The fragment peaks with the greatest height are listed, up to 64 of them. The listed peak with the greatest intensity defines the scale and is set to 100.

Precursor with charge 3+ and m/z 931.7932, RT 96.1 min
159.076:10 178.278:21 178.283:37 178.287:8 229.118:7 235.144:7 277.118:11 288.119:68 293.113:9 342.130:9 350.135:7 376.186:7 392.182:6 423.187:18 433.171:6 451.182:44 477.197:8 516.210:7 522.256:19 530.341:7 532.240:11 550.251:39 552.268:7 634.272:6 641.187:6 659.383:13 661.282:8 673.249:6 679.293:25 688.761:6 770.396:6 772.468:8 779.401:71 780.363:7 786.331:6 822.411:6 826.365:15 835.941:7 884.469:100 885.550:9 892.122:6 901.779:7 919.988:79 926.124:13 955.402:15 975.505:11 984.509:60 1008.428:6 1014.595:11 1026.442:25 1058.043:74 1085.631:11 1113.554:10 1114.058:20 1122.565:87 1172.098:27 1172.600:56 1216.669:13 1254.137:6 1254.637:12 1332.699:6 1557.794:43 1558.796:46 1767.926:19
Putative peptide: TGEYVEFEAPLPEDMAELIENLRK [very high]
Elemental formula: C124H193N29O42S | Calculated monoisotopic mass: 2792.3579 Da | Precursor mass error: -0.0 ppm | Bond coverage: 17 of 23 | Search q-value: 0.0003 | Protein: Uncharacterized RNA pseudouridine synthase YlyB (ylyB, Q45480) | Position in protein: 278-301 | Taxon: Bacillus subtilis | Precursor neutral mass: 2792.358 Da | Order not fixed by the main ion series: T1-G2, P12-D14, N21-K24
Annotated peaks: y4 at 530.341; y5 at 659.383; y6 at 772.468; y7 at 885.550; y8 at 1014.595; y9 at 1085.631; y10 at 1216.669; y13 at 1557.794; y13 2+ at 779.401; y14 2+ at 835.941; y15 at 1767.926; y15 2+ at 884.469; y16 2+ at 919.988; y17 2+ at 984.509; y18 2+ at 1058.043; y19 2+ at 1122.565; y20 2+ at 1172.098; b2 at 159.076; b3 at 288.119; b4 at 451.182; b5 at 550.251; b6 at 679.293; b7 at 826.365; b8 at 955.402; b9 at 1026.442; y13-H2O 2+ at 770.396; y17-H2O 2+ at 975.505; y19-H2O 2+ at 1113.554; y19-NH3 2+ at 1114.058; b4-H2O at 433.171; b5-H2O at 532.240; b6-H2O at 661.282; b9-H2O at 1008.428; a4 at 423.187; a5 at 522.256; prec-NH3 3+ at 926.124; VE internal at 229.118; EF internal at 277.118; EY internal at 293.113; PED internal at 342.130; GEY internal at 350.135; VEF internal at 376.186; EYV internal at 392.182; EFEA internal at 477.197; PLPED internal at 552.268; PEDMAE internal at 673.249; y20 2+ M+1 at 1172.600; y13 M+1 at 1558.796

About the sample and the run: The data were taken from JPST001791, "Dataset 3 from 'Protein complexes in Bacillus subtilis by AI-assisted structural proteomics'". This sample is of Bacillus subtilis subsp. subtilis str. 168 origin. Sample details: strain: 168; material: cells, soluble proteome; treatment: in-cell crosslinking with DSSO; extract: crosslinked peptides enriched by cation exchange and size exclusion chromatography. The peptides result from digestion with trypsin. Source instrument: Orbitrap Fusion Lumos.